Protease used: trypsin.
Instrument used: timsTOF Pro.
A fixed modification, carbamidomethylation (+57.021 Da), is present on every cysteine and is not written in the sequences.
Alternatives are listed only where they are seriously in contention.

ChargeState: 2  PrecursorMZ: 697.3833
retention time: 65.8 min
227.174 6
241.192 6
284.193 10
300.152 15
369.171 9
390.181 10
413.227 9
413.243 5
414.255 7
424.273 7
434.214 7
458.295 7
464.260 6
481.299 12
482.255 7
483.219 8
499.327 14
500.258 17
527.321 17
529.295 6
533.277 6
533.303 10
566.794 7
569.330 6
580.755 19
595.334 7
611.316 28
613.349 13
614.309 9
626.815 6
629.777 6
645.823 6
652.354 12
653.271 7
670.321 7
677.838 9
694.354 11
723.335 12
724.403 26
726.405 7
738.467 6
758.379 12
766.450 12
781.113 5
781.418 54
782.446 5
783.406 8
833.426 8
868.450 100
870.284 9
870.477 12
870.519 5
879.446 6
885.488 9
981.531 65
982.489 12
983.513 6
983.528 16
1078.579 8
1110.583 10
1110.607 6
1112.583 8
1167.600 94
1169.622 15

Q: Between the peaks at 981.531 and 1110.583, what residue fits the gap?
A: The two peaks differ by 129.052; this matches glutamate (E), residue mass 129.043.

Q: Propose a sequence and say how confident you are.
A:
1. LLGELSGLYMGLK (near certain)

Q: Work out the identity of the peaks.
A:
227.174 b2
284.193 b3
300.152 int LGE
413.243 b4
595.334 b6-18
611.316 y5
613.349 b6
652.354 b7-18
724.403 y6
781.418 y7
868.450 y8
981.531 y9
1110.583 y10
1167.600 y11

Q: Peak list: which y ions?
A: y5, y6, y7, y8, y9, y10 and y11.

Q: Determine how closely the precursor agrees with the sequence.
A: With a calculated m/z of 697.3916, the error comes to -11.9 ppm.

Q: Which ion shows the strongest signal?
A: m/z 868.450 represents y8, namely the last 8 residues (SGLYMGLK), charge 1+.

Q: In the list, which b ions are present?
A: b2, b3, b4 and b6.